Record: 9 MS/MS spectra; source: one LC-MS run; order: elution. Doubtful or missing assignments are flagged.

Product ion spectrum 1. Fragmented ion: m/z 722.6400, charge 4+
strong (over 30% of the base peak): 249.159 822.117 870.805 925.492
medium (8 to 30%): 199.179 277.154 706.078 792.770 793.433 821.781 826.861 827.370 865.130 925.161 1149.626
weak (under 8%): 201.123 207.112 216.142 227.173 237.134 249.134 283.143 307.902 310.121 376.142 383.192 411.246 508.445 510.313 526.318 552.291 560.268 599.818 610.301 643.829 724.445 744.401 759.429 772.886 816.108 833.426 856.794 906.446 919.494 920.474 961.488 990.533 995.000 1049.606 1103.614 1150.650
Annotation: [(237.13, "VH internal"), (249.16, "a2"), (277.15, "b2"), (411.25, "y3"), (510.31, "y4"), (706.08, "y18(3+)"), (724.45, "y6"), (759.43, "y19(3+)"), (822.12, "y21(3+)"), (925.49, "y23(3+)"), (1049.61, "y18-H2O(2+)"), (1150.65, "y10")]
Candidates:
1) LYFSTC(cam)PFRQPLARPN(deam)TLTLVHVR (prob. 0.80)
2) LYFSTC(cam)PFRQ(deam)PLARPNTLTLVHVR (prob. 0.05)
The doubt is over which residue is modified.

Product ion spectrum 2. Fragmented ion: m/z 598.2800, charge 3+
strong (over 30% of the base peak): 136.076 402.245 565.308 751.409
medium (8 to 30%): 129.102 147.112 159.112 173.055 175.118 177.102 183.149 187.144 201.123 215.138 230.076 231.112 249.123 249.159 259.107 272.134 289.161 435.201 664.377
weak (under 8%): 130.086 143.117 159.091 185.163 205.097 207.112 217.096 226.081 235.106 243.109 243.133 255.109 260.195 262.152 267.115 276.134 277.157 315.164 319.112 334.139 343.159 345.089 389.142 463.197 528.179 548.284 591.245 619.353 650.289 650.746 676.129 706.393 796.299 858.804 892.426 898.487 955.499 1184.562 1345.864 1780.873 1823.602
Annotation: [(136.08, "immonium Y"), (173.06, "N(deam)G internal"), (175.12, "y1"), (177.10, "FG-CO internal"), (205.10, "FG internal"), (207.11, "FS-CO internal"), (217.10, "FS-H2O internal"), (230.08, "NN(deam) internal"), (235.11, "FS internal"), (243.11, "QN internal"), (249.12, "a2"), (259.11, "b2-H2O"), (272.13, "y2-NH3"), (276.13, "FQ internal"), (289.16, "y2"), (334.14, "b3"), (402.25, "y3"), (463.20, "b4-H2O"), (548.28, "y4-NH3"), (565.31, "y4"), (664.38, "y5"), (751.41, "y6"), (955.50, "y8"), (1184.56, "y10")]
Candidates:
1) EFGFQNN(deam)GFSVYINR (prob. 0.80)
2) EFGFQN(deam)NGFSVYINR (prob. 0.20)
The doubt is over which residue is modified.

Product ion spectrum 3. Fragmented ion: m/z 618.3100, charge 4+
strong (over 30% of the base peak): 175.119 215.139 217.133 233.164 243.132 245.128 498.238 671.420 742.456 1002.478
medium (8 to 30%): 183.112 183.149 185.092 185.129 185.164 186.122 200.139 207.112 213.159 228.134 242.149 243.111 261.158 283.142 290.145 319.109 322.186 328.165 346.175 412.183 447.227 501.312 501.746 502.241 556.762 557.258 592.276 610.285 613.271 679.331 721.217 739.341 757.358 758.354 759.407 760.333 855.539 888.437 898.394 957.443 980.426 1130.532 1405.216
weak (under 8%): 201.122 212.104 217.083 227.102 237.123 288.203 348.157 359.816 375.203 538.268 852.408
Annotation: [(175.12, "y1"), (215.14, "a2"), (243.13, "b2"), (290.15, "y2"), (328.17, "PFT-H2O internal"), (346.18, "PFT internal"), (375.20, "FLN internal"), (412.18, "TYF internal"), (498.24, "y4"), (501.75, "y9(2+)"), (538.27, "YFLN internal"), (556.76, "y10-H2O(2+)"), (557.26, "y10-NH3(2+)"), (610.29, "PFTTY internal"), (613.27, "y5"), (679.33, "y12(2+)"), (757.36, "PFTTYF internal"), (758.35, "PFTTYF internal isotope"), (760.33, "y6"), (852.41, "b7"), (888.44, "y7"), (1002.48, "y9"), (1130.53, "y10")]
Candidates:
1) IEPFTTYFLNLQGGKFDHADR selected as M+1 (prob. 0.90)
Elemental formula: C114H165N29O33

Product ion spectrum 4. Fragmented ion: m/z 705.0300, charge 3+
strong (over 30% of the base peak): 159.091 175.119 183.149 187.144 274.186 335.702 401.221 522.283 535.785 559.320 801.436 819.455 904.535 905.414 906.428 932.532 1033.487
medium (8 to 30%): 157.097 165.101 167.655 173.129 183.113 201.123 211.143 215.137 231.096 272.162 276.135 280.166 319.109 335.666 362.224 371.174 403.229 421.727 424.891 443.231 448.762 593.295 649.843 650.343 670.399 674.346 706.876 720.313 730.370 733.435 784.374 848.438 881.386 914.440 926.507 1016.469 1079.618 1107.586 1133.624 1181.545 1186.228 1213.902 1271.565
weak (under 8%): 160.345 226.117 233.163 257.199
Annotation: [(175.12, "y1"), (274.19, "y2"), (280.17, "y5(2+)"), (401.22, "b7-H2O(2+)"), (403.23, "y3"), (522.28, "b4"), (559.32, "y5"), (674.35, "y6"), (801.44, "b7-H2O"), (819.46, "b7"), (904.54, "a8"), (932.53, "b8"), (1016.47, "y10-NH3"), (1033.49, "y10"), (1079.62, "b9")]
Candidates:
1) RFAFPLSLFQGSSDGVEVR selected as M+1 (prob. 0.65)
2) RFAFPLSLFQ(deam)GSSDGVEVR (prob. 0.25)
Deamidation and a 13C precursor both add about 1 Da.

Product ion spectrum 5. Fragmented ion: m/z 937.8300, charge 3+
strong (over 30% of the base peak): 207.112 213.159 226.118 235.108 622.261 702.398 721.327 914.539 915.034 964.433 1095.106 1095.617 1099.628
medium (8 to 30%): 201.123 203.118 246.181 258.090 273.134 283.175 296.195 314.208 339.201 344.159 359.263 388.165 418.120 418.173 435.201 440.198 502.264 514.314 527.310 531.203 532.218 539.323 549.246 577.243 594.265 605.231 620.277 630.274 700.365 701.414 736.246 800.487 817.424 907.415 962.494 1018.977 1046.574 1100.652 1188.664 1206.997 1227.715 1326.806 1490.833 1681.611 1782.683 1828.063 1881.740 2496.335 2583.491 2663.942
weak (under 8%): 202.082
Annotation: [(207.11, "a2"), (235.11, "b2"), (246.18, "y2"), (339.20, "PQL internal"), (359.26, "y3"), (418.17, "b4-H2O"), (502.26, "YPQL internal"), (594.27, "a5"), (605.23, "b5-NH3"), (622.26, "b5"), (700.37, "PTYPQL internal"), (701.41, "y7"), (800.49, "y8"), (914.54, "y17(2+)"), (915.03, "y17(2+) isotope"), (1046.57, "y19(2+)"), (1095.11, "y20(2+)"), (1099.63, "y11"), (1227.72, "y12"), (1326.81, "y13"), (1828.06, "y17")]
Candidates:
1) AYSNWPTYPQLYVKGELVGGLDIVK selected as M+1 (prob. 0.90)
Elemental formula: C133H200N30O37

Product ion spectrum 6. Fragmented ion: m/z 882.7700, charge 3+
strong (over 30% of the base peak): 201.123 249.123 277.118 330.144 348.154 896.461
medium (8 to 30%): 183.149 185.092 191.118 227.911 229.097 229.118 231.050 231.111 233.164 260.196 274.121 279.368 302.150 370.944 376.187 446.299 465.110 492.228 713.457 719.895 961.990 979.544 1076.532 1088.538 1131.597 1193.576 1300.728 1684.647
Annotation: [(201.12, "IS internal"), (229.12, "ID internal"), (249.12, "a2"), (260.20, "y2"), (277.12, "b2"), (330.14, "b3-H2O"), (348.15, "b3"), (376.19, "FID internal"), (446.30, "y4"), (713.46, "y7"), (896.46, "y18(2+)"), (961.99, "y19(2+)"), (1193.58, "b23(2+)"), (1300.73, "y13")]
Candidates:
1) EFAFIDMPDAAHGISSQDGPLSVLK selected as M+1 (prob. 0.90)
Elemental formula: C118H181N29O38S

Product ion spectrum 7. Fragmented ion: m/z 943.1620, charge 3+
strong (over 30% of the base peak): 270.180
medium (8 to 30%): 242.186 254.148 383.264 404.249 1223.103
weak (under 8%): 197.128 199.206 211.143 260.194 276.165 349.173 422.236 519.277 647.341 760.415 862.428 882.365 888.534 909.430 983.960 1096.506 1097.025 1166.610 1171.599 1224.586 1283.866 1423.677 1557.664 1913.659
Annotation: [(197.13, "PV internal"), (211.14, "LP internal"), (242.19, "a2"), (254.15, "PVG internal"), (260.19, "y2"), (270.18, "b2"), (383.26, "b3"), (404.25, "y4"), (422.24, "PVGPA internal"), (519.28, "y5"), (647.34, "y6"), (760.42, "y7"), (1166.61, "y10"), (1223.10, "y23(2+)")]
Candidates:
1) (carb)-LILPVGPAGGNQMLEQYDKLQDGSIK (prob. 0.90)
Elemental formula: C124H203N33O40S

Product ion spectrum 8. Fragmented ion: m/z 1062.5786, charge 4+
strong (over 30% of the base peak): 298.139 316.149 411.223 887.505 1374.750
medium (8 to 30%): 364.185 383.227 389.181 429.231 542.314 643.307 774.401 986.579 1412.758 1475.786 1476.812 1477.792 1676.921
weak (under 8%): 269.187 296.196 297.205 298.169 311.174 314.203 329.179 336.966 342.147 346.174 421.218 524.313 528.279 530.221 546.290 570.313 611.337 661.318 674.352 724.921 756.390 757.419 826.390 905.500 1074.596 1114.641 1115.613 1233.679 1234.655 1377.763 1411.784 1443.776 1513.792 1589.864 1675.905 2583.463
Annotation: [(298.14, "b3-H2O"), (316.15, "b3"), (329.18, "LSQ internal"), (342.15, "PPM(ox) internal"), (346.17, "LSY-H2O internal"), (364.19, "LSY internal"), (389.18, "PYQ internal"), (411.22, "b4-H2O"), (429.23, "b4"), (524.31, "b5-H2O"), (542.31, "b5"), (611.34, "b6-H2O"), (774.40, "b7-H2O"), (887.51, "y8"), (905.50, "b8"), (986.58, "y9"), (1114.64, "y10"), (1233.68, "b11"), (1374.75, "y12"), (1377.76, "b25-H2O(2+)"), (1411.78, "y26-CH4SO(2+)"), (1443.78, "y26(2+)"), (1475.79, "y13"), (1476.81, "b27-H2O(2+)"), (1675.91, "y15")]
Candidates:
1) DLSILSYLSQLQPPM(ox)PKPLSPLHSLTPYQVPFNAVALR (prob. 0.90)
Elemental formula: C197H312N48O54S

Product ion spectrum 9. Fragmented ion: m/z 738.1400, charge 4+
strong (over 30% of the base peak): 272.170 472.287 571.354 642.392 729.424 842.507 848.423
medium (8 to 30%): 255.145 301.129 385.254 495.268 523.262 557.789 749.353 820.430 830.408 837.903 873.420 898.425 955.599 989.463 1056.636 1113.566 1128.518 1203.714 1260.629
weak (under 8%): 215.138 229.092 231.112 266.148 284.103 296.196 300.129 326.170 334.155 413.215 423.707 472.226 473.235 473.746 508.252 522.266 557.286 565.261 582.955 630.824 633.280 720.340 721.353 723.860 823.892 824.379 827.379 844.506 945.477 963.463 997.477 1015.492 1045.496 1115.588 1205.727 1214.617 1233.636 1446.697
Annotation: [(215.14, "TL internal"), (229.09, "NN internal"), (255.15, "y2-NH3"), (266.15, "PPA internal"), (272.17, "y2"), (300.13, "NNA internal"), (301.13, "WN internal"), (326.17, "PEV internal"), (334.16, "FW internal"), (385.25, "y3"), (413.22, "PPAF internal"), (472.29, "y4"), (495.27, "a5"), (523.26, "b5"), (557.29, "b11(2+)"), (557.79, "b11(2+) isotope"), (571.35, "y5"), (630.82, "b12(2+)"), (642.39, "y6"), (723.86, "b13(2+)"), (729.42, "y7"), (749.35, "b7"), (820.43, "a8"), (830.41, "b8-H2O"), (837.90, "b15(2+)"), (842.51, "y8"), (848.42, "b8"), (873.42, "b16(2+)"), (945.48, "b9"), (955.60, "y9"), (997.48, "b18(2+)"), (1056.64, "y10"), (1113.57, "b11"), (1203.71, "y11"), (1260.63, "b12")]
Candidates:
1) VTGQHPEVPPAFWNNAFTLLSAVSLPR selected as M+1 (prob. 0.90)
Elemental formula: C137H206N36O37

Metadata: Sample source (organism): Homo sapiens. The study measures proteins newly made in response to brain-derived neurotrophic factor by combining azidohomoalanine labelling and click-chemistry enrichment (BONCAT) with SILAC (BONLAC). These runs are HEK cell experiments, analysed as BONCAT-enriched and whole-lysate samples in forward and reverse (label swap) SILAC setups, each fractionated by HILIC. Recorded for this sample: material: cultured cells; fraction: HILIC fraction 10. The proteins had been digested by trypsin. The data were collected using HCD fragmentation.